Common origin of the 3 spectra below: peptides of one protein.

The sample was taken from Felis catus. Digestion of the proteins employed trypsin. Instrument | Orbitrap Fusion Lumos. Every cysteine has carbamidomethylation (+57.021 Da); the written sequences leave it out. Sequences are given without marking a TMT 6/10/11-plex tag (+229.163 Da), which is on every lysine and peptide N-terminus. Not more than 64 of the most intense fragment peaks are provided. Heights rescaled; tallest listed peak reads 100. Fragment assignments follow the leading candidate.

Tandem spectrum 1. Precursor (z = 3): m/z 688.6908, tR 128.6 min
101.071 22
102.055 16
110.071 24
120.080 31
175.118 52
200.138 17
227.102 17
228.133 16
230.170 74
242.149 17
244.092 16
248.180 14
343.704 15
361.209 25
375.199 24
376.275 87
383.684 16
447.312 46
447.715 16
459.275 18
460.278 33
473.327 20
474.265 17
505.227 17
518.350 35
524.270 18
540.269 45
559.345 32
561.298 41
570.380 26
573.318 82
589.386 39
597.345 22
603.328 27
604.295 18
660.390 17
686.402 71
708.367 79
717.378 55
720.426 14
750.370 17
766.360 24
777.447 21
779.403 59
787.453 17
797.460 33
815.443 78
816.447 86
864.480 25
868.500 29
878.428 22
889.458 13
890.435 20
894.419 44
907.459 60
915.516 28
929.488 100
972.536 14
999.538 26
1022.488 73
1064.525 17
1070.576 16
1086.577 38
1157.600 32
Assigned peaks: 175.118 y1 +R; 375.199 y3 +AE; 474.265 y4 +V; 561.298 y5 +S; 708.367 y6 +F; 779.403 y7 +A; 907.459 y8 +Q; 1022.488 y9 +D; 459.275 b2 +QT; 573.318 b3 +N; 686.402 b4 +L; 815.443 b5 +E; 929.488 b6 +N; 1157.600 b8 +LD; 889.458 y8-18; 890.435 y8-17; 787.453 a5; 101.071 imm. Q; 102.055 imm. E; 120.080 imm. F; 230.170 intact tag
Match: QTNLENLDQAFSVAER 0.99

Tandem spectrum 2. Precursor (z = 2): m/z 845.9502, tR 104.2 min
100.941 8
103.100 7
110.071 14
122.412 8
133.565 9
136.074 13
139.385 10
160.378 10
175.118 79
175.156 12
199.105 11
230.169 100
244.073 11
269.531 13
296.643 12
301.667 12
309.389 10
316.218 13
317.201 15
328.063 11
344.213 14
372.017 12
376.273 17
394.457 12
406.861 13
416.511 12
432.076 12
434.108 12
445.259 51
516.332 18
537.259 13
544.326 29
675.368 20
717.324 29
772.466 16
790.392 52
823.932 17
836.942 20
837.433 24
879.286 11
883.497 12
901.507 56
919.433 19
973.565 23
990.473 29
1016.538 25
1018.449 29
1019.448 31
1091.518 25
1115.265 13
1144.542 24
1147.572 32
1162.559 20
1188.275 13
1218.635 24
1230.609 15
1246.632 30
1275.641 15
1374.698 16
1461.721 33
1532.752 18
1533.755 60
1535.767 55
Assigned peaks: 175.118 y1 +R; 772.466 y7; 901.507 y8 +E; 1016.538 y9 +D; 1147.572 y10 +M; 1246.632 y11 +V; 1374.698 y12 +Q; 317.201 b1 +S; 445.259 b2 +Q; 544.326 b3 +V; 675.368 b4 +M; 790.392 b5 +D; 919.433 b6 +E; 990.473 b7 +A; 1091.518 b8 +T; 1162.559 b9 +A; 1275.641 b10 +L; 883.497 y8-18; 1144.542 b9-18; 516.332 a3; 836.942 prec-18^2+; 837.433 prec-17^2+; 230.169 intact tag
Match: SQVMDEATALQLR 0.99

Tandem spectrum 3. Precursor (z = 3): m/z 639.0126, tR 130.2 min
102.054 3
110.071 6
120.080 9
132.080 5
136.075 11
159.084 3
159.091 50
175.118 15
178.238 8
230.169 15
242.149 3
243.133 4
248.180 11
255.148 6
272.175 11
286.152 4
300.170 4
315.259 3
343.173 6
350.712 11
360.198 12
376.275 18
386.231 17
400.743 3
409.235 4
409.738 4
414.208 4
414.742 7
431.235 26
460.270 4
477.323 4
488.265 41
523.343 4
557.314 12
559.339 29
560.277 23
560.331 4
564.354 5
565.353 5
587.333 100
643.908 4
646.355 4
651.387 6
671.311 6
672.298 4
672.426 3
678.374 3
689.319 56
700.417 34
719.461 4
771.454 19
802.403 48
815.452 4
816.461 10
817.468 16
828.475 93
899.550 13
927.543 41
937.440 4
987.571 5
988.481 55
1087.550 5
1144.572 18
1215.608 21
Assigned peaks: 175.118 y1 +R; 360.198 y3 +GQ; 431.235 y4 +A; 560.277 y5 +E; 689.319 y6 +E; 802.403 y7 +L; 988.481 y8 +W; 1087.550 y9 +V; 1144.572 y10 +G; 1215.608 y11 +A; 488.265 b3 +GSN; 587.333 b4 +V; 700.417 b5 +I; 771.454 b6 +A; 828.475 b7 +G; 927.543 b8 +V; 286.152 y2-17; 343.173 y3-17; 414.208 y4-17; 671.311 y6-18; 672.298 y6-17; 460.270 a3; 559.339 a4; 672.426 a5; 899.550 a8; 242.149 internal IAG; 243.133 internal LE; 272.175 internal WL-28; 300.170 internal WL; 102.054 imm. E; 159.091 imm. W; 230.169 intact tag
Match: GSNVIAGVWLEEAGQR 0.99

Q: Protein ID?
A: Plectin (PYGM, A0ABI7VTX6).